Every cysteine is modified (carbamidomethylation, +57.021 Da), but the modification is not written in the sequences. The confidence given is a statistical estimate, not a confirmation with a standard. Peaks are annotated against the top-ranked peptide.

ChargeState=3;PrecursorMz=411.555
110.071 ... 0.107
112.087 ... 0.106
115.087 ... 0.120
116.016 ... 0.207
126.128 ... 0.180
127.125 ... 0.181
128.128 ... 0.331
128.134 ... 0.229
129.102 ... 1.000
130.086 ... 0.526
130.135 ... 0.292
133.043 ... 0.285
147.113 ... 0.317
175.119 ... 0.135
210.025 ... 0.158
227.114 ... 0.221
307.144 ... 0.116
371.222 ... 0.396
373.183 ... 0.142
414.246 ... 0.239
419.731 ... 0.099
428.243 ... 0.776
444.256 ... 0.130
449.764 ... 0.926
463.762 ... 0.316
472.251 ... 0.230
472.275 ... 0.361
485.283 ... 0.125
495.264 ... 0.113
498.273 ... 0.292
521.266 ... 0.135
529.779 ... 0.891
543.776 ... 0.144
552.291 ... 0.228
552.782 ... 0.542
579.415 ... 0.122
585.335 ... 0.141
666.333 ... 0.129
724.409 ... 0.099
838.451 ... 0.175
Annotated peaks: R-NH3 immonium = 112.09, y1-H2O = 129.10, y1-NH3 = 130.09, C(cam) immonium = 133.04, y1 = 147.11, b2-NH3 = 227.11, y2 = 307.14, b6^2+ = 371.22, b3 = 373.18, b7-NH3^2+ = 419.73, b7^2+ = 428.24, a4 = 444.26, b8^2+ = 463.76, b4 = 472.25, y8^2+ = 495.26, b9^2+ = 543.78, b5 = 585.34, b6-NH3 = 724.41, b7-NH3 = 838.45
Match: SREVIRNACK
Conf.: confident, 99%
Mods: only the fixed ones
Formula: C49H89N19O16S
Theoretical neutral mass: 1231.6455 Da
Taxon: Mus musculus
Observed mass: 1231.643 Da
Order not fixed by the main ion series: S1-R2

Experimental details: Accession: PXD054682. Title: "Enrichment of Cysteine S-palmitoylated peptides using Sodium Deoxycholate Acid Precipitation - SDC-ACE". The study covers Acyrthosiphon pisum and Mus musculus. Experimental condition: material: tissue membrane protein fraction (pooled TMT mix of six tissues); tmt channels: kidney, heart, brain, liver, brown adipose tissue, white adipose tissue (2 replicates each), tissue mixture; extract: SDC-ACE enriched de-palmitoylated peptides; method: TMTpro labelling, high pH RP fractionation, Orbitrap Exploris 480, HCD; fraction: high pH fraction 03. Digestion of the proteins employed trypsin. Frag. method: HCD.